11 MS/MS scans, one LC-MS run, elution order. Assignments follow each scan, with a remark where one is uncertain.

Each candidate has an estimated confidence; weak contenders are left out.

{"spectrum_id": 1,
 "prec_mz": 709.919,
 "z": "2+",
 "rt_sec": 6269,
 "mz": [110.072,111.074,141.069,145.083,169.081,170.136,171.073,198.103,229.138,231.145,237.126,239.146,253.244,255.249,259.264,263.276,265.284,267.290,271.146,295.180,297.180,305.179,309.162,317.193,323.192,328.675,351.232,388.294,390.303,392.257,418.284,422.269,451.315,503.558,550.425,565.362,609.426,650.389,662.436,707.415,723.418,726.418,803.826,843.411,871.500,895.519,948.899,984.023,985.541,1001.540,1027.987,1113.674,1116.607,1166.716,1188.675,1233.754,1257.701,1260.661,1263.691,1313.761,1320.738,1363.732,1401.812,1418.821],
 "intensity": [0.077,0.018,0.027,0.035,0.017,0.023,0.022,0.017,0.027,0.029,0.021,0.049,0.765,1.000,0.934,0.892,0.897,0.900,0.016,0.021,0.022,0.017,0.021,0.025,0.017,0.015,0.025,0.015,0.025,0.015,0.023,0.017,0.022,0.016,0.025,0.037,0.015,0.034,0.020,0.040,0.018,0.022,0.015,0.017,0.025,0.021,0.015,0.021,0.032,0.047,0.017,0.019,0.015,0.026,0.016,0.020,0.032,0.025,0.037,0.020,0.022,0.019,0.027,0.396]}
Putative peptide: [TMTpro]-ITMGFNK[TMTpro] (strong, 90%)
Bond coverage: 5 of 6
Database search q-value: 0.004
Peak annotations:
390.30	a1
451.32	y1
565.36	y2
650.39	b3
707.42	b4
1001.54	y6

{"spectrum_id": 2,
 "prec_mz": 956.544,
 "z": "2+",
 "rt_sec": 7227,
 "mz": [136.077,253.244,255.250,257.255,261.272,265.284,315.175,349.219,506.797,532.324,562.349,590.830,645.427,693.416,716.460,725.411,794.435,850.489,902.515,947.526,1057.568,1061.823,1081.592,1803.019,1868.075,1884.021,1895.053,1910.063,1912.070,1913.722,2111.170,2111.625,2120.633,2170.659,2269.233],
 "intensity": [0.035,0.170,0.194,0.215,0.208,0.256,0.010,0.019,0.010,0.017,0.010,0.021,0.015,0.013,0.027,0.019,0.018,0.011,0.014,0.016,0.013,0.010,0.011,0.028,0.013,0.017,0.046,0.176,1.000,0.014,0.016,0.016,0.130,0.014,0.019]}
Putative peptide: [TMTpro]-NILAWTTDNQK[TMTpro] (strong, 90%)
Bond coverage: 3 of 10
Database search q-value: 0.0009
Peak annotations:
562.35	y2-NH3
645.43	b3
693.42	y3
716.46	b4
947.53	prec-H2O^2
1912.07	prec

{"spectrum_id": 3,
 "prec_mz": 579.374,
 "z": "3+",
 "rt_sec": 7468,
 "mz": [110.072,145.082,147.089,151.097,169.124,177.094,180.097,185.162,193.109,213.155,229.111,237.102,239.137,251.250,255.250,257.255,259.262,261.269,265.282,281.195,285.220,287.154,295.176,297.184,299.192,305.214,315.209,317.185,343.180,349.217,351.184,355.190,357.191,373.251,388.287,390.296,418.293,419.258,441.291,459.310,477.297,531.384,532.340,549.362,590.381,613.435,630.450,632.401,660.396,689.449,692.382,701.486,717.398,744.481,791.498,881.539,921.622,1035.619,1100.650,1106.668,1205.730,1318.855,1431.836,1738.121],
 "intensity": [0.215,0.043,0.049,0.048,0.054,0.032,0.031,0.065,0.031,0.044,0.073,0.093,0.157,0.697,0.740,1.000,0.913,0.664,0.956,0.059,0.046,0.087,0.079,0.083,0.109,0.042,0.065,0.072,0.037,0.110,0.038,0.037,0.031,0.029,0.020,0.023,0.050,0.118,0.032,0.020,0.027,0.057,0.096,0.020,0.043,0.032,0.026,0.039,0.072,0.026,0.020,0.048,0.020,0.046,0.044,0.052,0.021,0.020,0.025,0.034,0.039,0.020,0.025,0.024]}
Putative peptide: [TMTpro]-LIVALMK[TMTpro]PSR (strong, 90%)
Bond coverage: 6 of 9
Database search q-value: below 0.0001
Peak annotations:
305.21	intact tag
390.30	a1
418.29	b1
531.38	b2
630.45	b3
689.45	b7^2
701.49	b4
791.50	y4
1035.62	y6
1106.67	y7
1205.73	y8

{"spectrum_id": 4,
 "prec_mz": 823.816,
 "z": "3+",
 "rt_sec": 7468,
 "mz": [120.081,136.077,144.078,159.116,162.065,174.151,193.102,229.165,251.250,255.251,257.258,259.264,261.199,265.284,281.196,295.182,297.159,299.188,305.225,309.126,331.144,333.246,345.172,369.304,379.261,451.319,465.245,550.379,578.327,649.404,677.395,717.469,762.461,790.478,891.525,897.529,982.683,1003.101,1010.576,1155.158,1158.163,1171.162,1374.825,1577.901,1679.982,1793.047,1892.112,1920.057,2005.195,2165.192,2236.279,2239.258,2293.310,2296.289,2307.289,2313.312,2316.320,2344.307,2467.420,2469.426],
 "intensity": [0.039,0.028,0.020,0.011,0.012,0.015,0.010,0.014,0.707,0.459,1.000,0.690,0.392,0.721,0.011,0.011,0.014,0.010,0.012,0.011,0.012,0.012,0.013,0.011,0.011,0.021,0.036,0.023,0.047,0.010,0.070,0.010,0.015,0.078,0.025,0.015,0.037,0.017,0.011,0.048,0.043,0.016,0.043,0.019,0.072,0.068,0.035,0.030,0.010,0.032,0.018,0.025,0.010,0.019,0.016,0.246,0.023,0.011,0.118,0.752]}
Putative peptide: [TMTpro]-C[Carbamidomethyl]LVLTGFGGYDK[TMTpro]VK[TMTpro] (strong, 90%)
Bond coverage: 9 of 13
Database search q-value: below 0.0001
Peak annotations:
120.08	imm(F)
136.08	imm(Y)
451.32	y1
465.25	b1
550.38	y2
578.33	b2
649.40	a3
677.40	b3
790.48	b4
891.53	b5
982.68	y3
1003.10	y13^2
1374.83	y7
1679.98	y10
1793.05	y11
1892.11	y12
1920.06	b12
2005.20	y13
2469.43	prec

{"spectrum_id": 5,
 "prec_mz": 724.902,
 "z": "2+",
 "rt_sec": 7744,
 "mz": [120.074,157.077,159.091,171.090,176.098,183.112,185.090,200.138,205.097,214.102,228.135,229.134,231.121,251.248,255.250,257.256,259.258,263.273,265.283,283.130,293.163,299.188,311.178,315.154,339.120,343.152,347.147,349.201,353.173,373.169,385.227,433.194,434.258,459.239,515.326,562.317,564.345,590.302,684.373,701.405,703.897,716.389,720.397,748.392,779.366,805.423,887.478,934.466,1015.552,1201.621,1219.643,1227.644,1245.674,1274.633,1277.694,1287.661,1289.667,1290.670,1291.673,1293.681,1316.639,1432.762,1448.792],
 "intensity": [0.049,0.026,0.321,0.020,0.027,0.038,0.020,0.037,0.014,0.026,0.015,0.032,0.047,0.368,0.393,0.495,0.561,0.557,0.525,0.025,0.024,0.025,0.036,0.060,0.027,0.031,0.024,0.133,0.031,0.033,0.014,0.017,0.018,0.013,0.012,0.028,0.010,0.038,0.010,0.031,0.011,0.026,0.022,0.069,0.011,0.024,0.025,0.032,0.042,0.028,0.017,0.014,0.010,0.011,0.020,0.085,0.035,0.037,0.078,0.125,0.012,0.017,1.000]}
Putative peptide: [TMTpro]-EQWWLNLR (strong, 90%)
Bond coverage: 4 of 7
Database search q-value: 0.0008
Peak annotations:
159.09	imm(W)
385.23	y3-NH3
434.26	b1
515.33	y4
562.32	b2
684.37	y5-NH3
701.41	y5
716.39	prec-NH3^2
720.40	a3
748.39	b3
887.48	y6
934.47	b4
1015.55	y7
1448.79	prec

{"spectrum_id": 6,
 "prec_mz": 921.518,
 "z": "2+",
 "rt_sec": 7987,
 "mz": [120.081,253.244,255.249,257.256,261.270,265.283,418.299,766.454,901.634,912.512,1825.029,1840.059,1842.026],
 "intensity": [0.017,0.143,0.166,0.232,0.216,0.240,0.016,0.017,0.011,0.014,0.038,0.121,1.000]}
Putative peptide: [TMTpro]-INSFYSFEVK[TMTpro] (weak, 60%)
Peak annotations:
120.08	imm(F)
418.30	b1
766.45	b4
912.51	prec-H2O^2
1842.03	prec

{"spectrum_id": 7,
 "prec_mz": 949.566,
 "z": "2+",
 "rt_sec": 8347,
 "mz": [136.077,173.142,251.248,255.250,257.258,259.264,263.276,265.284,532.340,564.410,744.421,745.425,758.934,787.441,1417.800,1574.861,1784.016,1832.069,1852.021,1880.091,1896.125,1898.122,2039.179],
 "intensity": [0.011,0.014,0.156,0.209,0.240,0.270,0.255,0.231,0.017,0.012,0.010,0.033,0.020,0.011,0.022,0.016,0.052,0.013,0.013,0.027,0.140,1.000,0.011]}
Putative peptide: [TMTpro]-NLPDLAAYTALK[TMTpro] (strong, 90%)
Bond coverage: 3 of 11
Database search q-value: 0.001
Peak annotations:
136.08	imm(Y)
532.34	b2
564.41	y2
744.42	b4
1898.12	prec

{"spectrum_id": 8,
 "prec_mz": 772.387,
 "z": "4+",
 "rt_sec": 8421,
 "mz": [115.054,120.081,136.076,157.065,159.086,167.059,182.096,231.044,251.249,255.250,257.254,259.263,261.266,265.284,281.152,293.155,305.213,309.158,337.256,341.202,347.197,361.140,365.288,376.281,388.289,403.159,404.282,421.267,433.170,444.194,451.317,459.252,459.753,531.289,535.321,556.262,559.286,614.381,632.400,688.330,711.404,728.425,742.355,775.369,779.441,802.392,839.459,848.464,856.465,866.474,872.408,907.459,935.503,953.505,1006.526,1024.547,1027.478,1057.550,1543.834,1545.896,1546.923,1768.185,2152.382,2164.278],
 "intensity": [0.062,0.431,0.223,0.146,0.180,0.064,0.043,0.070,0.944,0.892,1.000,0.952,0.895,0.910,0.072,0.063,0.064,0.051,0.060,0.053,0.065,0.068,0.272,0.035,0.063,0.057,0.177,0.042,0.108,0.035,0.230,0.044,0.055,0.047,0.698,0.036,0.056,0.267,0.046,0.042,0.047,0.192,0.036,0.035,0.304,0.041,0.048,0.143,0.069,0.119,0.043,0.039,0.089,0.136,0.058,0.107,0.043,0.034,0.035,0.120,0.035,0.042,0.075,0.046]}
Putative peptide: [TMTpro]-VMPFSSAC[Carbamidomethyl]GTPLSNFESNQNYK[TMTpro] (strong, 90%)
Bond coverage: 10 of 21
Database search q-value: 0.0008
Peak annotations:
120.08	imm(F)
136.08	imm(Y)
305.21	intact tag
404.28	b1
451.32	y1
535.32	b2
559.29	internal PLSNF
614.38	y2
688.33	internal PLSNFE
711.40	y3-NH3
728.43	y3
779.44	b4
839.46	y4-NH3
848.46	b5-H2O
866.47	b5
935.50	b6-H2O
953.51	b6
1006.53	b7-H2O
1024.55	b7
1057.55	y6

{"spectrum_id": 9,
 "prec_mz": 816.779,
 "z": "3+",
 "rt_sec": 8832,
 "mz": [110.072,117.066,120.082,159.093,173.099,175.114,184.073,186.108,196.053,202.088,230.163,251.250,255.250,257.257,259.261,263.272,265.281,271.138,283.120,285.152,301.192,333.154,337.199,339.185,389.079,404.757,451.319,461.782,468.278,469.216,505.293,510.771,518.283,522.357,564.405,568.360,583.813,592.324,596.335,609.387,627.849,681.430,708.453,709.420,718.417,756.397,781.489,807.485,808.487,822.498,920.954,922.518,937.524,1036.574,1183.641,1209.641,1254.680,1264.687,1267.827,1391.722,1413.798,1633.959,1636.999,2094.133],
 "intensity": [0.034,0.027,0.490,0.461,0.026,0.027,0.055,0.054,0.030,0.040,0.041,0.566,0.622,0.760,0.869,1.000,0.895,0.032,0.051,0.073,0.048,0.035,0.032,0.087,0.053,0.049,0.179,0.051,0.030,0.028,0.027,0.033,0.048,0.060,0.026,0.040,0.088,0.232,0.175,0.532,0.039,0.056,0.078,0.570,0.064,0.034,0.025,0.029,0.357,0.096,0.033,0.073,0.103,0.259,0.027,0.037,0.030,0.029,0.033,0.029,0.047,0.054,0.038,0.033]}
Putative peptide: [TMTpro]-YGALVNNFAAWDNVSAK[TMTpro] (very strong, 99%)
Bond coverage: 13 of 16
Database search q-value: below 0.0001
Peak annotations:
120.08	imm(F)
159.09	imm(W)
333.15	internal NFA
451.32	y1
468.28	b1
522.36	y2
596.34	b3
609.39	y3
708.45	y4
709.42	b4
808.49	b5
822.50	y5
937.52	y6
1036.57	b7
1183.64	b8
1254.68	b9

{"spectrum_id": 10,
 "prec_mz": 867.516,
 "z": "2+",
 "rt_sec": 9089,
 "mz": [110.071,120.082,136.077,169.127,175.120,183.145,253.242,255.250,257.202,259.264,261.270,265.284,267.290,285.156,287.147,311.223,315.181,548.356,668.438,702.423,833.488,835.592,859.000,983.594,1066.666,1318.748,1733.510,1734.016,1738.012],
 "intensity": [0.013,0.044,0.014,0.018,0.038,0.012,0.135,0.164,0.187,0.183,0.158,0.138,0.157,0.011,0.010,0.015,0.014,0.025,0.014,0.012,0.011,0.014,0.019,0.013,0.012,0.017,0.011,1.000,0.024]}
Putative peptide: [TMTpro]-IAQNGILGDFIIR (strong, 90%)
Bond coverage: 3 of 12
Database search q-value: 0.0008
Peak annotations:
120.08	imm(F)
175.12	y1
548.36	y4
833.49	y7
859.00	prec-NH3^2
1734.02	prec

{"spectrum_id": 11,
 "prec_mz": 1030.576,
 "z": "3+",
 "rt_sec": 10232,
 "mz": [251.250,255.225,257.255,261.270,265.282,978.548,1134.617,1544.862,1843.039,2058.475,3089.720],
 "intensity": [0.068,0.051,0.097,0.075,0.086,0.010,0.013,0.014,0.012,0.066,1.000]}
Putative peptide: [TMTpro]-AYDMLDK[TMTpro]VNALLPTETFVSVVR (weak, 60%)
Peak annotations:
978.55	b12^2
1134.62	y10
1544.86	b8
1843.04	b11
3089.72	prec

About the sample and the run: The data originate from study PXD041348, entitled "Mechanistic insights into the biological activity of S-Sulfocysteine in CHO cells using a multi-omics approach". The biological material was derived from Cricetulus griseus. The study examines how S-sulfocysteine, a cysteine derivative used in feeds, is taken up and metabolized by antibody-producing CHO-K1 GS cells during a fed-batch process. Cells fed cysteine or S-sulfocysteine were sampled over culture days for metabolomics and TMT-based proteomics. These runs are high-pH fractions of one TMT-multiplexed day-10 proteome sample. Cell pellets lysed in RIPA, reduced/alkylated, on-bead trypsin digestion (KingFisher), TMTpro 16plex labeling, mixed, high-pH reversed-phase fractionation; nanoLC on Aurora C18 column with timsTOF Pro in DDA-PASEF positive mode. Sample details: run type: fraction series; strain: CHO-K1 GS; material: cells; extract: tryptic peptides, high pH reversed-phase fraction; fraction: fraction 4. Digestion enzyme: trypsin. Instrument for these spectra: timsTOF Pro.